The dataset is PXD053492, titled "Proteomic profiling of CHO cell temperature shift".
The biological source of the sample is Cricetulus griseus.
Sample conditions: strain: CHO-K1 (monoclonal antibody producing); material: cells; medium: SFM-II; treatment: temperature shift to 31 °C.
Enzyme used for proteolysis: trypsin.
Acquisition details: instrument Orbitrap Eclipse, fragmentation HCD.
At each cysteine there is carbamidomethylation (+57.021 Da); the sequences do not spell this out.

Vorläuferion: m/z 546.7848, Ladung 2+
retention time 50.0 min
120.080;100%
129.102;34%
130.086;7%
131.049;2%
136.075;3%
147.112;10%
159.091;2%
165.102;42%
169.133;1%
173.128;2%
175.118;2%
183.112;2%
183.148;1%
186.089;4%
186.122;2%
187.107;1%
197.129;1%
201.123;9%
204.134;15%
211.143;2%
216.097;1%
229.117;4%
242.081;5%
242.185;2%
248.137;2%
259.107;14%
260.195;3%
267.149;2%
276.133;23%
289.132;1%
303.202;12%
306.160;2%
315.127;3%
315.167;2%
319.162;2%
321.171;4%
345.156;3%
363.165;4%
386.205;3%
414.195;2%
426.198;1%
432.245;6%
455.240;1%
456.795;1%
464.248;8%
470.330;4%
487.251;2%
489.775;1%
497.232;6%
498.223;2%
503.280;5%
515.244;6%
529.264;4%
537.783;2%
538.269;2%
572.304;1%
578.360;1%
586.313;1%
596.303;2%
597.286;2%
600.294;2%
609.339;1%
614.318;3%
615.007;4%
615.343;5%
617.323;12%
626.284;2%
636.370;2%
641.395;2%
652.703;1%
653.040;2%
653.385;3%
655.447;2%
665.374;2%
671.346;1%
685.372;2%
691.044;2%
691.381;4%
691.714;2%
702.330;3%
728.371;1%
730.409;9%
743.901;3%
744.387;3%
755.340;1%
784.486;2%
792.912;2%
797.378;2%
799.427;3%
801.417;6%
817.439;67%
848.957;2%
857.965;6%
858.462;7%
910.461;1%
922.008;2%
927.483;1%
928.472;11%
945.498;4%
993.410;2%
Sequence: FQSLNAEVGK
How sure: 0.99
Elemental formula: C48H77N13O16
Bond coverage: 9 of 9
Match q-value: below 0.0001
Protein match: Leukocyte elastase inhibitor (Serpinb1, G3GWX6)
Residues: 70-79
Precursor neutral mass: 1091.555 Da
Assigned peaks:
- 120.08: immonium F
- 129.10: y1-H2O
- 130.09: y1-NH3
- 147.11: y1
- 173.13: internal SL-CO
- 183.11: internal SL-H2O
- 186.09: internal NA
- 186.12: y2-H2O
- 187.11: y2-NH3
- 201.12: internal SL
- 204.13: y2
- 216.10: internal QS
- 229.12: internal EV
- 248.14: a2
- 259.11: b2-NH3
- 276.13: b2
- 303.20: y3
- 315.13: internal NAE
- 315.17: internal SLN
- 345.16: b3-H2O
- 363.17: b3
- 386.21: internal SLNA
- 414.20: internal NAEV
- 432.25: y4
- 464.25: y9-H2O++
- 503.28: y5
- 537.78: prec-H2O++
- 538.27: prec-NH3++
- 600.29: y6-NH3
- 617.32: y6
- 730.41: y7
- 799.43: y8-H2O
- 817.44: y8
- 927.48: y9-H2O
- 928.47: y9-NH3
- 945.50: y9